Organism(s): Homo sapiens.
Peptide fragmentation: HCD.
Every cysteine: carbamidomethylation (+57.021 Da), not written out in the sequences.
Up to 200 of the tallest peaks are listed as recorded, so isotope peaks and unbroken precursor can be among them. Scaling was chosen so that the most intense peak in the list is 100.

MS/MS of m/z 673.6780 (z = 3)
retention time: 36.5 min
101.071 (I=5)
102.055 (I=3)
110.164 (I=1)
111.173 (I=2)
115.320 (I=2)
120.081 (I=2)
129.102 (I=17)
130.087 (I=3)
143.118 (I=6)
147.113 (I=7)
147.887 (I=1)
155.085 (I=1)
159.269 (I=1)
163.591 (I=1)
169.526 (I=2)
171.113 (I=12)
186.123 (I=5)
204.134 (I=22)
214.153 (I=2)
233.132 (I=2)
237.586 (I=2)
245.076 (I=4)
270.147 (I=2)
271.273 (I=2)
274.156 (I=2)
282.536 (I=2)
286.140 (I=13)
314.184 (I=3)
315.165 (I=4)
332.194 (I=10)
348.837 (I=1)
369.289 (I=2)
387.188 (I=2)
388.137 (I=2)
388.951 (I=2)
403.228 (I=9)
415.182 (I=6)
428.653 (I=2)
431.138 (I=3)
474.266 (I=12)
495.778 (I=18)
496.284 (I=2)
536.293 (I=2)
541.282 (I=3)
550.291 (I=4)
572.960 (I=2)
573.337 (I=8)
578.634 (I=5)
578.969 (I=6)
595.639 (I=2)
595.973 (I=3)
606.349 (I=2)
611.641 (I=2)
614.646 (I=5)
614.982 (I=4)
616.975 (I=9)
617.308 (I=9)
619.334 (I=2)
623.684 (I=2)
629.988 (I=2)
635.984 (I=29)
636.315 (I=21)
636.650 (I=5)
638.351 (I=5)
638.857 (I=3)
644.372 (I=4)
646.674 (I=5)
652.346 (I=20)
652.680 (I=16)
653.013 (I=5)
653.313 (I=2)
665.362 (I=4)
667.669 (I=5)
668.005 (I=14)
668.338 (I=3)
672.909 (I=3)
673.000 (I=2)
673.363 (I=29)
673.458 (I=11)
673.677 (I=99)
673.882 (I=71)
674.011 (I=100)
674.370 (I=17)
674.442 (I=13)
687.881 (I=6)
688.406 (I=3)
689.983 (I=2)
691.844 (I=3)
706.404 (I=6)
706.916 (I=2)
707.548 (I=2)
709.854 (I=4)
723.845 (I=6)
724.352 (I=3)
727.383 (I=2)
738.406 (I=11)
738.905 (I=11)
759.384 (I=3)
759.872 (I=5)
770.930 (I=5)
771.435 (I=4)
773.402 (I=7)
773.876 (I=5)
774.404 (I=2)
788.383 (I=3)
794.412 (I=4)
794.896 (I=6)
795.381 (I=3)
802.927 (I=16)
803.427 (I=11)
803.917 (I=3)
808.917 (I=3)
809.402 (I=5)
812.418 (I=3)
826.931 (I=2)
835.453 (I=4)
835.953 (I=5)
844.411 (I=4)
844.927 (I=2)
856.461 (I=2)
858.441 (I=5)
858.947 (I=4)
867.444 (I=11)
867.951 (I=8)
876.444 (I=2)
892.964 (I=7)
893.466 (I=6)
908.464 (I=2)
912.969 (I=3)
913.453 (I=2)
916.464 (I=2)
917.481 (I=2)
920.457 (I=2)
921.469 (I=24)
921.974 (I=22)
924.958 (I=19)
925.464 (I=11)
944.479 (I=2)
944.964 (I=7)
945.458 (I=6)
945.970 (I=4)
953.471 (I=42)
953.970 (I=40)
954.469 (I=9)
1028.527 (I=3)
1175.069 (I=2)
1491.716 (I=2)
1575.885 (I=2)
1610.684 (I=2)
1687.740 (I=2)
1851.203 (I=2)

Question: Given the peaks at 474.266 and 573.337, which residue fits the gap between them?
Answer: A difference of 99.071 is observed; it matches valine (V), residue mass 99.068.

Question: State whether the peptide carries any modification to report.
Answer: Yes, this peptide carries oxidation on M11.

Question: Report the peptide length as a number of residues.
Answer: Residue count: 19.

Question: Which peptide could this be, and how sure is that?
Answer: LGDEETVRKAM[+15.9949]EAVAAQGK 99%

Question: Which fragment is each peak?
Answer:
ion	m/z
precursor+++ iso1	674.011
precursor+++	673.677
y18++	953.471
y18++ iso1	953.970
y18+++	635.984
y18-CH4SO++	921.469
y2+	204.134
y18-CH4SO++ iso1	921.974
y18+++ iso1	636.315
precursor-CH4SO+++	652.346
y17++	924.958
y1-H2O+	129.102
precursor-CH4SO+++ iso1	652.680
y15++	802.927
precursor-NH3+++	668.005
b3+	286.140
y5+	474.266
b2+	171.113
y15++ iso1	803.427
y14++	738.406
y17++ iso1	925.464
y16++	867.444
y14++ iso1	738.905
y3+	332.194
y4+	403.228
y17+++	616.975
y17+++ iso1	617.308
y18++ iso2	954.469
y6+	573.337
y16++ iso1	867.951
y1+	147.113
y18-NH3++	944.964
y17-CH4SO++	892.964
y16+++ iso1	578.969
y17-CH4SO++ iso1	893.466
y14-CH4SO++	706.404
y18-NH3++ iso1	945.458
y13++	687.881
b13++	723.845
b4+	415.182
a2+	143.118
y2-H2O+	186.123
y18+++ iso2	636.650
y15-CH4SO++	770.930
y16-CH4SO++ iso1	835.953
y16+++	578.634
precursor-CH4SO+++ iso2	653.013
precursor-H2O+++	667.669
y12++	638.351
imm(Q)	101.071
y16-H2O++	858.441
b10++	550.291
DE internal	245.076
y7+	644.372
y3-NH3+	315.165
y15-CH4SO++ iso1	771.435
b16++	844.411
y16-CH4SO++	835.453
y16-H2O++ iso1	858.947
y15-NH3++	794.412
y12++ iso1	638.857
precursor-NH3+++ iso1	668.338
y1-NH3+	130.087
b13++ iso1	724.352
b9+	1028.527
y3-H2O+	314.184
imm(E)	102.055
GDEE internal	431.138
b10-H2O++	541.282
y9+	920.457
y18-H2O++	944.479
a4+	387.188
y12-CH4SO++	606.349